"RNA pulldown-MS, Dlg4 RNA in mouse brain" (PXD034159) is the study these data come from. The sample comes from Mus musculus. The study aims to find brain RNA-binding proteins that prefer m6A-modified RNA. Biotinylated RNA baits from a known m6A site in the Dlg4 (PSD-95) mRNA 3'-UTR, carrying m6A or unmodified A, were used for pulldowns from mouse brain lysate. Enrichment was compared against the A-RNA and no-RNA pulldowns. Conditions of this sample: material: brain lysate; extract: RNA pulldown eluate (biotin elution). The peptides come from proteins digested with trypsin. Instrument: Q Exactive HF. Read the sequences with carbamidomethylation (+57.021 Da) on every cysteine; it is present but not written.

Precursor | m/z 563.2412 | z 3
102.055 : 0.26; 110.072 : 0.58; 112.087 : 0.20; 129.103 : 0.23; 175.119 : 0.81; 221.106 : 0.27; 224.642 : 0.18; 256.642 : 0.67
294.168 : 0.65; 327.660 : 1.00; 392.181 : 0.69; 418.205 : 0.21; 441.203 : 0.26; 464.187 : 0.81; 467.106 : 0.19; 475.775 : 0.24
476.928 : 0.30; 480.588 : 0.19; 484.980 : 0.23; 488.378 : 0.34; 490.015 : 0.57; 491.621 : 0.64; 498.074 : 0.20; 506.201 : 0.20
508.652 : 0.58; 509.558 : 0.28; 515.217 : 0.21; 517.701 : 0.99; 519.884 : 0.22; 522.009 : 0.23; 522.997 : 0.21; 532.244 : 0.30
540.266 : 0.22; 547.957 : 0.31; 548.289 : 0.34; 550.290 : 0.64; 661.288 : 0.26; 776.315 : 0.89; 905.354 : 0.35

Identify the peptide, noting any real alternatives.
{"RHM(ox)VNEEDENQDR": 0.99}

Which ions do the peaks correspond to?
102.06 -> E immonium, 110.07 -> H immonium, 112.09 -> R-NH3 immonium, 175.12 -> y(1), 221.11 -> b(3)++, 294.17 -> b(2), 327.66 -> b(5)++, 392.18 -> b(6)++, 418.21 -> y(3), 441.20 -> b(3), 515.22 -> y(4)-NH3, 517.70 -> y(8)++, 532.24 -> y(4), 540.27 -> b(4), 661.29 -> y(5), 776.32 -> y(6), 905.35 -> y(7)

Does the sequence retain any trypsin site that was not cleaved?
n = 1; after R1.

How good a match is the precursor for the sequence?
The theoretical m/z is 563.2411, which gives an error of +0.1 ppm.

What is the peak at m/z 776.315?
The signal at m/z 776.315 is annotated y(6): the last 6 residues (DENQDR), charge 1+.